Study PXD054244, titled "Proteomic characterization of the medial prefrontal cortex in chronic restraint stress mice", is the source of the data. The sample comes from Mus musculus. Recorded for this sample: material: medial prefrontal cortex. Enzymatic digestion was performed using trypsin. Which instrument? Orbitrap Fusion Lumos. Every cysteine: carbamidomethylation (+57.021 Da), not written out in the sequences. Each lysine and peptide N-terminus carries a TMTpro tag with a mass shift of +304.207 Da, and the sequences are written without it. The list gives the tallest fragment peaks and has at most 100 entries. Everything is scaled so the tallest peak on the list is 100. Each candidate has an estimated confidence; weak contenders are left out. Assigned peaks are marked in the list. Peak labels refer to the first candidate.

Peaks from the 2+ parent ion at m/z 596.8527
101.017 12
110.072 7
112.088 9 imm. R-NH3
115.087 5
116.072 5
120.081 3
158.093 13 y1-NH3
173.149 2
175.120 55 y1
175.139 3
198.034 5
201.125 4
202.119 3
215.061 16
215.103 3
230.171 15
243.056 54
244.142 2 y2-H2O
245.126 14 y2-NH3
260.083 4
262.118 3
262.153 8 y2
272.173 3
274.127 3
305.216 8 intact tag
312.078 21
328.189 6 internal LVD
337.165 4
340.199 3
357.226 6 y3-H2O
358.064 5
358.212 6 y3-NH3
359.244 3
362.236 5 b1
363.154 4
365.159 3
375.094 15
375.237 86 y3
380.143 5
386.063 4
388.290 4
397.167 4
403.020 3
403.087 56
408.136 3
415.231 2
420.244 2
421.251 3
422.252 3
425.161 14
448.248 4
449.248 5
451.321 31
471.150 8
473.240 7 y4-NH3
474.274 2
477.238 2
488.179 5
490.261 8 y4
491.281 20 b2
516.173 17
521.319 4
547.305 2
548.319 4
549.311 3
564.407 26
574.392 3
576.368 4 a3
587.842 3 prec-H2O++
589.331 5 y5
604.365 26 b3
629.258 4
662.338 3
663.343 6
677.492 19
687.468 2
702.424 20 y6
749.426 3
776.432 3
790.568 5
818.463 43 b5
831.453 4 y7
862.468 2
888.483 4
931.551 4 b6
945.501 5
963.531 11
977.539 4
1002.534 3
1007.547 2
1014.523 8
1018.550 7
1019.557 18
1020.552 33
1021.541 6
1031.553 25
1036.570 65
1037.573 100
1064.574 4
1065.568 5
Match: GELVDLSR
Confidence in the match: strong, 90%
Modifications: only the fixed ones; Molecular formula: C45[13C]7H90N12[15N]2O17; Intensity explained: 32%; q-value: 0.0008; Species: Mus musculus; Neutral mass: 1191.691 Da; Order taken from the database: none